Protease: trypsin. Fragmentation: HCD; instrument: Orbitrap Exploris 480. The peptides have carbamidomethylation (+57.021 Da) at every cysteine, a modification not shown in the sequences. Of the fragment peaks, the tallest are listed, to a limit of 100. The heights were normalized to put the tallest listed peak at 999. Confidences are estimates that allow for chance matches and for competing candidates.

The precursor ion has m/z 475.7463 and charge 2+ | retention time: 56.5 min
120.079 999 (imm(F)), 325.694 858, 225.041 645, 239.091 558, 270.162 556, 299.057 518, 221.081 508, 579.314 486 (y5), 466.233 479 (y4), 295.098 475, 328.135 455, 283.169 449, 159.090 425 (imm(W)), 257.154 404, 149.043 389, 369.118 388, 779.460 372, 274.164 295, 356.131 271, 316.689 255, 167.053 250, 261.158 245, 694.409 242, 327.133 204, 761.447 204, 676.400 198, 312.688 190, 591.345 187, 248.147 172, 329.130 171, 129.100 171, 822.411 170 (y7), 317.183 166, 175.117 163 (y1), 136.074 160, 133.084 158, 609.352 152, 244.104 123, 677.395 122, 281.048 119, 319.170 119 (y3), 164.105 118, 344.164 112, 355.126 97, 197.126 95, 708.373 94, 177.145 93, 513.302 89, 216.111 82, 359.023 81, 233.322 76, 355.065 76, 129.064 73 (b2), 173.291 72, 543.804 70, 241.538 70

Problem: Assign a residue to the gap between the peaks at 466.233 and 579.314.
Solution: The difference is 113.081, which corresponds to leucine or isoleucine (L/I), residue mass 113.084.

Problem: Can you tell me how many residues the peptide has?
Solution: Number of residues: 9.

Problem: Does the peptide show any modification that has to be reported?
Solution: No modifications to list.

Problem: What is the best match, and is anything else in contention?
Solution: GAGWLFGSR
Confidence: high

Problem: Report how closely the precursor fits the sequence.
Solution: Error +1.1 ppm vs. calculated m/z 475.7458.

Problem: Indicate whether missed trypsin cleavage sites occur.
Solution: No missed sites.

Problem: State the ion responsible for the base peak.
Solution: Ion: imm(F). m/z: 120.079. Corresponds to the immonium ion of phenylalanine.